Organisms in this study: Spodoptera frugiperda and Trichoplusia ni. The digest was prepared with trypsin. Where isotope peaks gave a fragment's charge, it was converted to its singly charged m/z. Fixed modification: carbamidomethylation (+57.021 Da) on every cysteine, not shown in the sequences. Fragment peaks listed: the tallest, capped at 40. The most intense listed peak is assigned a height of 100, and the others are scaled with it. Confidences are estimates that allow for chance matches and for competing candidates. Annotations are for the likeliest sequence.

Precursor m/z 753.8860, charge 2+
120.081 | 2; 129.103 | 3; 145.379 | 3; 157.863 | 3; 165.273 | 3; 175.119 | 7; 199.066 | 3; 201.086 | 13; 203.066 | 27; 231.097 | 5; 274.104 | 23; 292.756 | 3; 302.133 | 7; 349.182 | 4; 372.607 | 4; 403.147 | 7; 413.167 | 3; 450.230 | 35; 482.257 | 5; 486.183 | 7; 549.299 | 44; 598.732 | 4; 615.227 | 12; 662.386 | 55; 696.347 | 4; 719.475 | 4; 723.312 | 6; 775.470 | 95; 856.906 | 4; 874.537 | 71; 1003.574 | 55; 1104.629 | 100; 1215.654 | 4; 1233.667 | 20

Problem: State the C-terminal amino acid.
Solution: Arginine [R].

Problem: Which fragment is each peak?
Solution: y1 +R 175.119, y3 +SS 349.182, y4 +T 450.230, y5 +V 549.299, y6 +L 662.386, y7 +L 775.470, y8 +V 874.537, y9 +E 1003.574, y10 +T 1104.629, y11 +E 1233.667, b2 +SD 203.066, b3 +A 274.104, b4 +E 403.147, y11-18 1215.654, b5-18 486.183, b6-18 615.227, internal-AE 201.086, internal-ET 231.097, internal-AET 302.133

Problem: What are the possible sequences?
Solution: {"SDAETEVLLVTSSR": "99%"}